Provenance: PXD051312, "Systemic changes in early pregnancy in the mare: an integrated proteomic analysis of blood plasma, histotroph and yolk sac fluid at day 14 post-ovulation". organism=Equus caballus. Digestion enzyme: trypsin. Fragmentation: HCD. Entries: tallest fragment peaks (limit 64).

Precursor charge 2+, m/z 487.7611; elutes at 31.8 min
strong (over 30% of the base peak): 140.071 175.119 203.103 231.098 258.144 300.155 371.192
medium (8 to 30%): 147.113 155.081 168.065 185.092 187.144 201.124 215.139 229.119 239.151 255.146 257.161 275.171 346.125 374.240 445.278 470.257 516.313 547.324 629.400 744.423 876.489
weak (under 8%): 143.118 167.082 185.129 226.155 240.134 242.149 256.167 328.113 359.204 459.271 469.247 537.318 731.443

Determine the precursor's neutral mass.
Applying (m/z − 1.00728) × 2 yields 973.508 Da.

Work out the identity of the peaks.
147.11  y1+ +K
275.17  y2+ +Q
374.24  y3+ +V
445.28  y4+ +A
516.31  y5+ +A
629.40  y6+ +I
744.42  y7+ +D
231.10  b2+ +TE
346.13  b3+ +D
257.16  y2-H2O+
258.14  y2-NH3+
328.11  b3-H2O+
203.10  a2+
185.13  int IA
201.12  int DI-CO
229.12  int DI
242.15  int AAV
256.17  int IAA
300.16  int DIA
371.19  int DIAA

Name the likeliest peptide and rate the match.
1) TEDIAAVQK | 99%

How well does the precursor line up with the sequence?
The m/z calculates to 487.7613, so the error is -0.4 ppm.

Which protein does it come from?
Neprilysin (MME, F7B8E7), residues 127 to 135.